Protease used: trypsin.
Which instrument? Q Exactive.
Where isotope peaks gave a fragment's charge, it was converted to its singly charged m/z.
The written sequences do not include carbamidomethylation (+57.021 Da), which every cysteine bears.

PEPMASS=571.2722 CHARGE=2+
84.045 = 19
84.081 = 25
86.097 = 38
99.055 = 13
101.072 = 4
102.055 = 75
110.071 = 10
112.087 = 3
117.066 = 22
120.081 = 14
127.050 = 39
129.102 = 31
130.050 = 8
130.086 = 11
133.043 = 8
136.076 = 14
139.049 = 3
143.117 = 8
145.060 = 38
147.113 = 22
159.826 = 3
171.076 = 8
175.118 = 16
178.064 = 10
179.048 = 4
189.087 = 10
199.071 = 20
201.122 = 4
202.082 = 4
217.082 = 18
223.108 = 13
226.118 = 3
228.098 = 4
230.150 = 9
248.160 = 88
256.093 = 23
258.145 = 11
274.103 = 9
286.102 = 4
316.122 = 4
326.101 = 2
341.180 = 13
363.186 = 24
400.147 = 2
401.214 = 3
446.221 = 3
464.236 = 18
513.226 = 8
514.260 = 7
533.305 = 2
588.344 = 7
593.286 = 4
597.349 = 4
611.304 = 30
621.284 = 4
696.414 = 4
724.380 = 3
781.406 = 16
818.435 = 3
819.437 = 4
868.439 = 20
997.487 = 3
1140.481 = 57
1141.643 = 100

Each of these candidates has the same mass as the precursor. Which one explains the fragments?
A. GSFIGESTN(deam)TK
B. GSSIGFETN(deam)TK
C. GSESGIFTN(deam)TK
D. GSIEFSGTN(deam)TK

Best fit: C
Matched ions (b and y): 6 for A, 7 for B, 11 for C and 8 for D.

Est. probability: 0.99
Ions assigned: 147.113 [y_1] | 248.160 [y_2] | 363.186 [y_3] | 464.236 [y_4] | 611.304 [y_5] | 724.380 [y_6] | 781.406 [y_7] | 868.439 [y_8] | 997.487 [y_9] | 145.060 [b_2] | 274.103 [b_3] | 129.102 [y_1-18] | 130.086 [y_1-17] | 230.150 [y_2-18] | 446.221 [y_4-18] | 593.286 [y_5-18] | 127.050 [b_2-18] | 256.093 [b_3-18] | 400.147 [b_5-18] | 513.226 [b_6-18] | 117.066 [a_2] | 189.087 [int SE-28] | 199.071 [int SE-18] | 217.082 [int SE] | 258.145 [int SGI] | 84.045 [immonium E-18] | 84.081 [immonium K-17] | 86.097 [immonium L/I] | 102.055 [immonium E] | 120.081 [immonium F]